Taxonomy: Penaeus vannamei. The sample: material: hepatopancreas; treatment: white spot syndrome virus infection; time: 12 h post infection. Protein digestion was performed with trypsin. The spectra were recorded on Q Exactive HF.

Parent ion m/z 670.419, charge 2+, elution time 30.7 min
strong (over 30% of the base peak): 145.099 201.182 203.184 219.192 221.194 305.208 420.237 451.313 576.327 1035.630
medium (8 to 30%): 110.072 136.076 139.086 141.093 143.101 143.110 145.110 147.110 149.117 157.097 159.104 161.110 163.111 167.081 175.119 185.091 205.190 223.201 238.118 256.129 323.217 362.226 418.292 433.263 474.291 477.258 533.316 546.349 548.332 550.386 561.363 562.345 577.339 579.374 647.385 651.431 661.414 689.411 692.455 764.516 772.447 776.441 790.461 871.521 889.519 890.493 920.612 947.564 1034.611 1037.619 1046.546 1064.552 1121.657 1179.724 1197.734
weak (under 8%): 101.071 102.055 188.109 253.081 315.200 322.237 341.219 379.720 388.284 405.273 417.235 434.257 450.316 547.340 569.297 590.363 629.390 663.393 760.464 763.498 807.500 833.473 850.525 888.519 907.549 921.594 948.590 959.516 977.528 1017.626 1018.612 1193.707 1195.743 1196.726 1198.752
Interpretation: [iTRAQ8plex]-DGVLTVK[iTRAQ8plex]
Conf.: 99%
Modifications: an iTRAQ 8-plex tag on the N-terminus and an iTRAQ 8-plex tag on K7
Molecular formula: C46[13C]14H106N14[15N]2O17
Calculated mass: 1338.8332 Da
Cleavages seen: 6 of 6
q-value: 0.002
Measured neutral mass: 1338.823 Da
Order not fixed by the main ion series: none
Interpreted peaks:
- 420.237: b1
- 451.313: y1
- 477.258: b2
- 548.332: a3
- 550.386: y2
- 576.327: b3
- 651.431: y3
- 661.414: parent-H2O^2+
- 689.411: b4
- 764.516: y4
- 772.447: b5-H2O
- 790.461: b5
- 871.521: b6-H2O
- 889.519: b6
- 920.612: y6